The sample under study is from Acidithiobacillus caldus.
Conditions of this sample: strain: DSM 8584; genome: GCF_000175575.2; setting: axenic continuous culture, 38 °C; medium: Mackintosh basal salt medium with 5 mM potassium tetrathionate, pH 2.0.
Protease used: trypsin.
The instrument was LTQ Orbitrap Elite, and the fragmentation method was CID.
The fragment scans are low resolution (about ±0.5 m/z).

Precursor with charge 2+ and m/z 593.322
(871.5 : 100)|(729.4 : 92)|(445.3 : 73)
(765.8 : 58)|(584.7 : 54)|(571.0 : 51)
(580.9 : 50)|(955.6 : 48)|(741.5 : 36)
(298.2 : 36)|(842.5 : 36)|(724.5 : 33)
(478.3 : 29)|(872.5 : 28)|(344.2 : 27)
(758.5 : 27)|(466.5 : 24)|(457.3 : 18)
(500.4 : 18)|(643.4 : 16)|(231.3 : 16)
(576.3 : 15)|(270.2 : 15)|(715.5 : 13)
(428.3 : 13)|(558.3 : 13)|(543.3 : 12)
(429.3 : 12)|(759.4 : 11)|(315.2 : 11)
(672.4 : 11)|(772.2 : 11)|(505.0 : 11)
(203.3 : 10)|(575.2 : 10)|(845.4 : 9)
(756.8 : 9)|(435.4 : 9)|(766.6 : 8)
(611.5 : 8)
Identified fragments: y5 = 643.4; y6 +D = 758.5; y7 +L = 871.5; y8 2+ +K = 500.4; b2 +WK = 315.2; b3 +L = 428.3; b4 +D = 543.3; b6 2+ +YY = 435.4; b2-NH3 = 298.2; prec-H2O 2+ = 584.7; y6 iso1 = 759.4; y7 iso1 = 872.5
Hits:
1. WKLDYYGIK 0.99
Theoretical neutral mass: 1184.6230 Da
Share of listed intensity explained: 31%
Bonds covered: 5 of 8
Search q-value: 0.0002